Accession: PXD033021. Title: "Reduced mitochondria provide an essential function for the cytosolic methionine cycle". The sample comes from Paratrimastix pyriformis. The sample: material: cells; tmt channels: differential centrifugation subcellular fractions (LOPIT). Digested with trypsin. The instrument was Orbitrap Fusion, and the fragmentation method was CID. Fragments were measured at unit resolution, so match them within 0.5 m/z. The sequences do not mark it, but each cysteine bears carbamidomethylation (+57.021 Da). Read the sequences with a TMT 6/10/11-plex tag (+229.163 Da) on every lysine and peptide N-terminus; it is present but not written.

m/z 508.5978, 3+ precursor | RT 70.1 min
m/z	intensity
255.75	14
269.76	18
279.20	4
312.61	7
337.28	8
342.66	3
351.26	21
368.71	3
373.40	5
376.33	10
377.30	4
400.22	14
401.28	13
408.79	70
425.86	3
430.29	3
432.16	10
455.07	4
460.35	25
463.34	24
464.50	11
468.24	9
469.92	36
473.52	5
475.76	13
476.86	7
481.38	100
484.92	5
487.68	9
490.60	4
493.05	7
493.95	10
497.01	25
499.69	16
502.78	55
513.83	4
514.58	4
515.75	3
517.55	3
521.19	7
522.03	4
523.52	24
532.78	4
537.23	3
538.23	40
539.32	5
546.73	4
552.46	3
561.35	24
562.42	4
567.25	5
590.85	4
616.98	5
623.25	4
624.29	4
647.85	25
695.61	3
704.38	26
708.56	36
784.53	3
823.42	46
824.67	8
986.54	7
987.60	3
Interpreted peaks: y4 (460.35), y5 +T (561.35), y6 +F (708.56), y7 +D (823.42), y8 +Y (986.54), y8++ (493.95), b3 +GNH (538.23), b3++ (269.76), b4++ +Y (351.26), b5++ +D (408.79), b7++ +FT (532.78), prec-H2O+++ (502.78), b3 isotope (539.32), y8 isotope (987.60)
Best match: GNHYDFTSVVR - 99%
Modifications: only the fixed ones
Molecular formula: C65[13C]4H103N18[15N]O20
Theoretical neutral mass: 1522.7731 Da
Precursor mass error: -1.0 ppm
Matched intensity: 41%
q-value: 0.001
Protein match: Vacuolar protein sorting 26 (Vps26) (PAPYR_9105, A0ABQ8U997)
Position in protein: 84-94
Taxon: Paratrimastix pyriformis
Observed mass: 1522.772 Da
Stretches of unproven order: G1-H3, S8-R11